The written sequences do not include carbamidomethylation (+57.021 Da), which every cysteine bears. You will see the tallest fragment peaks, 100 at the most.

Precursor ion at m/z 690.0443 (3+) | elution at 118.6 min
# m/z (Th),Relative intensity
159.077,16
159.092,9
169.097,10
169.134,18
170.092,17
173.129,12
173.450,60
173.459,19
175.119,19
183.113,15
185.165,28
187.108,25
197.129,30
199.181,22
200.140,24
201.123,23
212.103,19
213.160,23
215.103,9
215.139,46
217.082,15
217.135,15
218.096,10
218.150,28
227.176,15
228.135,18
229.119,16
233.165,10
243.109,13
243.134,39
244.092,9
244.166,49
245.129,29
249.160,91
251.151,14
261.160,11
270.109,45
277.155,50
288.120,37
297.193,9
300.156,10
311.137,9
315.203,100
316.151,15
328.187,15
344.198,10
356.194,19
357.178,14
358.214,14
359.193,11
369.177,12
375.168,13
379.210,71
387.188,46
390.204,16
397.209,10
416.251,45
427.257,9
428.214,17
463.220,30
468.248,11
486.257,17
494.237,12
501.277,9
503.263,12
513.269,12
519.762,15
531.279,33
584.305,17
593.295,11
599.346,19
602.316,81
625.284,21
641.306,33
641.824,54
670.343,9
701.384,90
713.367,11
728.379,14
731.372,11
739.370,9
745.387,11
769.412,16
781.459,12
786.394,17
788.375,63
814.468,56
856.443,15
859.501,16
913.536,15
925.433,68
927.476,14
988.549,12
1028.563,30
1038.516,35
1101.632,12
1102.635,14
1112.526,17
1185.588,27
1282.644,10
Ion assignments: y2 +AK at 218.15, y3 +P at 315.20, y4 +T at 416.25, y5 +D at 531.28, y6 +A at 602.32, y7 +V at 701.38, y8 +L at 814.47, y9 +V at 913.54, y10 +D at 1028.56, b2 +AS at 159.08, b3 +E at 288.12, b4 +V at 387.19, b5 +V at 486.26, b6 +L at 599.35, b7 +E at 728.38, b9 +AG at 856.44, b10 +A at 927.48, y2-H2O at 200.14, y2-NH3 at 201.12, y3-H2O at 297.19, y5-H2O at 513.27, y6-H2O at 584.31, b3-H2O at 270.11, b4-H2O at 369.18, b5-H2O at 468.25, a4 at 359.19, ALD internal at 300.16, SEV internal at 316.15, EVV internal at 328.19, GALD internal at 357.18, DVLV internal at 427.26
What it could be: {"ASEVVLEAGALDVLVADTPAK": 0.99}
Modified residues: none | Share of listed intensity explained: 37% | Backbone bonds with an ion: 17 of 20 | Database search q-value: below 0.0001 | Protein: Putative glycolate oxidase, subunit GlcD (glcD, D5REL4) | Protein positions: 308-328 | Organism: Fusobacterium nucleatum | Precursor neutral mass: 2067.111 Da | Order taken from the database: A1-S2, A8-G9, A20-K21

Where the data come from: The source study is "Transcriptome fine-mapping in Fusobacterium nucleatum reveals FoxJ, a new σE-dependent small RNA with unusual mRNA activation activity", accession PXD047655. Biological source: Fusobacterium nucleatum subsp. nucleatum ATCC 23726. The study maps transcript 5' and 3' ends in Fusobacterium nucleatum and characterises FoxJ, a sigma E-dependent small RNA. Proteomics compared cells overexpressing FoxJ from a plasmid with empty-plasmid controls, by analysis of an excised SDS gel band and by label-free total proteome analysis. Experimental condition: strain: ATCC 23726; material: cells; genome: NZ_CP028109.1. Protease for the digest: trypsin. MS2 spectra: HCD, acquired on Orbitrap Fusion.